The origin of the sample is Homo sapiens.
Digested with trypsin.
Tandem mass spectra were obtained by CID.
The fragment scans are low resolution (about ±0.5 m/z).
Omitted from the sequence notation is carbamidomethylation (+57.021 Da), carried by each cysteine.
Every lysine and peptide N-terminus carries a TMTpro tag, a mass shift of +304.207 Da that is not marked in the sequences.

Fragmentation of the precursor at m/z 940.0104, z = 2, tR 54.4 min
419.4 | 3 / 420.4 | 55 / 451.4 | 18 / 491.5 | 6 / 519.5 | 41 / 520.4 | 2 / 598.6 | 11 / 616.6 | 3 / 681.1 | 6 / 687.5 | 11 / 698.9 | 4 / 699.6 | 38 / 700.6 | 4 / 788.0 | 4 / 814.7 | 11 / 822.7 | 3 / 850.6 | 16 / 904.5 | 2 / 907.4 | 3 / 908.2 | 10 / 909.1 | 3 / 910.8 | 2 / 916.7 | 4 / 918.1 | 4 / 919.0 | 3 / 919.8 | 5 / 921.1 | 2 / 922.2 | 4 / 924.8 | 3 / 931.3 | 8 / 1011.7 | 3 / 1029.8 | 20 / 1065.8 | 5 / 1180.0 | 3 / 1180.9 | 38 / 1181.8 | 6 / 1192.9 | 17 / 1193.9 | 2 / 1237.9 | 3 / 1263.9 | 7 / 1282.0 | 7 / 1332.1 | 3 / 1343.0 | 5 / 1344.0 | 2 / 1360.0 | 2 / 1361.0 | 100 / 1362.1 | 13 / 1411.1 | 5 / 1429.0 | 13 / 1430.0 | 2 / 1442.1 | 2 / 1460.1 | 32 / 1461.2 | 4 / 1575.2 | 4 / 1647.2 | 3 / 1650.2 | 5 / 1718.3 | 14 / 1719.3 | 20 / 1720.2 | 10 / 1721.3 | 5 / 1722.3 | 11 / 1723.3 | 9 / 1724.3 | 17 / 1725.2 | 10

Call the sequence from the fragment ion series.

In neutral form, the 2+ precursor at m/z 940.0104 has a mass of 1878.006 Da.

The y ladder begins at 19.018 (water plus a proton) and is read from the C-terminus:
y1 451.4: +432.4 = K(+304.21)
y3 699.6: +248.2 = a mass that would fit F + T, or M(+15.99) + T
y4 814.7: +115.1 = D
y6 1029.8: +215.1 = a mass that would fit N + T, or Q + S
y7 1192.9: +163.1 = Y
y9 1361.0: +168.1 = a mass that would fit A + P
y10 1460.1: +99.1 = V
Delta mass, final y ion to intact peptide (MH+): 418.9 = D with the terminal +304.21

The b-ion series, read from the N-terminus, with a start of 1.007 (one proton):
b1 420.4: +419.4 = D with the terminal +304.21
b2 519.5: +99.1 = V
b3 616.6: +97.1 = P
b4 687.5: +70.9 = A
b5 850.6: +163.1 = Y
b7 1065.8: +215.2 = a mass that would fit N + T, or Q + S
b8 1180.9: +115.1 = D
b9 1282.0: +101.1 = T
b10 1429.0: +147.0 = F
From the last b ion up to MH+ less water: 432.0 = K(+304.21)

What the steps support is DVPAY(215.2 Da)DTFK; they leave the rest open.

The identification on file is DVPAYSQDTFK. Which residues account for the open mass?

215.2 = SQ (calculated 215.091)
The peptide's calculated mass is 1878.002 Da.

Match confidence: 99%
Peak labels:
  451.4 y1
  699.6 y3
  814.7 y4
  1029.8 y6
  1192.9 y7
  1361.0 y9
  681.1 y9^2+
  1460.1 y10
  420.4 b1
  519.5 b2
  616.6 b3
  687.5 b4
  850.6 b5
  1065.8 b7
  1180.9 b8
  1282.0 b9
  1429.0 b10
  924.8 y5-18
  1011.7 y6-18
  1343.0 y9-18
  1442.1 y10-18
  919.8 b6-18
  1411.1 b10-18
  491.5 a2
  822.7 a5
  598.6 y2 or b3-18
  931.3 parent-18^2+
  520.4 b2 isotope
  700.6 y3 isotope
  1181.8 b8 isotope
  1193.9 y7 isotope
  1362.1 y9 isotope
  1430.0 b10 isotope
  1461.2 y10 isotope